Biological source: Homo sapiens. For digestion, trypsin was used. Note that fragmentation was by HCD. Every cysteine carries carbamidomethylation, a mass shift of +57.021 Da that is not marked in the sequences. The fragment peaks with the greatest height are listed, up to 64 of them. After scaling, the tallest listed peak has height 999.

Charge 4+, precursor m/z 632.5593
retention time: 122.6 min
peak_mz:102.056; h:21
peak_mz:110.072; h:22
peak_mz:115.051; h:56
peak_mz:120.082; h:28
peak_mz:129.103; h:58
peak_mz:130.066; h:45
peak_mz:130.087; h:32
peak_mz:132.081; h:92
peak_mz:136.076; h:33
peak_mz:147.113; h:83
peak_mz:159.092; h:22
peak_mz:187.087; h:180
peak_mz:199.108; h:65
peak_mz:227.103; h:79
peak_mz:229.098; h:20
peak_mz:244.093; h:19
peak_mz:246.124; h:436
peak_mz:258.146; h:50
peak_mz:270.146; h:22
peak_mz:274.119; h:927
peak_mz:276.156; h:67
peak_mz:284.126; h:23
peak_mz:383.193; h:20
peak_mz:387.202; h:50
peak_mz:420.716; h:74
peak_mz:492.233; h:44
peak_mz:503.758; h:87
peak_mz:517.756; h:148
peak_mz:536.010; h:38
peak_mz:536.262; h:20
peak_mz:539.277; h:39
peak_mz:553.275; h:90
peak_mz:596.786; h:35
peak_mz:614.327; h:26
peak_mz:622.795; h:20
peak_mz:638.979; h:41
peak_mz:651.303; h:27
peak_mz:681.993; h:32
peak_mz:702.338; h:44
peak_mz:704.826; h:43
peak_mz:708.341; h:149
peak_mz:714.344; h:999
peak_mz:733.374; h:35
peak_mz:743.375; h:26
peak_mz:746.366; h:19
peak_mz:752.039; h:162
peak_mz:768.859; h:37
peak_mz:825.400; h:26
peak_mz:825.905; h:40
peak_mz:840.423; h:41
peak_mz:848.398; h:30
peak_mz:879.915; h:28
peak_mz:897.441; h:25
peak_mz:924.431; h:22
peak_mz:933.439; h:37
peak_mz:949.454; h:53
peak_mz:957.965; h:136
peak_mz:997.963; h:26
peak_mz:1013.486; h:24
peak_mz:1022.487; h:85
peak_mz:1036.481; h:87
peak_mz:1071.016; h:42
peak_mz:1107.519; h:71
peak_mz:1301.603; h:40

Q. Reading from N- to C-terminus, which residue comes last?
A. It is lysine (K).

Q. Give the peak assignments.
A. 102.056 imm. E; 110.072 imm. H; 129.103 y1-H2O+; 130.087 y1-NH3+; 147.113 y1+; 159.092 imm. W; 199.108 internal PE-CO; 227.103 internal PE; 244.093 internal DQ; 246.124 a2+; 258.146 y2-H2O+; 274.119 b2+; 276.156 y2+; 284.126 internal PEG; 383.193 internal PEGV; 387.202 b3+; 492.233 y4+; 536.010 y20++++; 536.262 y20++++ isotope; 622.795 y11++; 638.979 y18+++; 651.303 y12++; 681.993 y19+++; 702.338 b13-NH3++; 708.341 b20+++; 714.344 y20+++; 733.374 y6+; 746.366 b14++; 752.039 y21+++; 848.398 y7+; 879.915 y16++; 949.454 y8+; 957.965 y18++; 1013.486 y19-H2O++; 1022.487 y19++; 1036.481 y9+; 1071.016 y20++; 1107.519 y10+; 1301.603 y12+

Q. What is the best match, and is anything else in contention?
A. SWIPEGVVRSN(deam)GHASTDQLSEEK
Est. probability: 0.99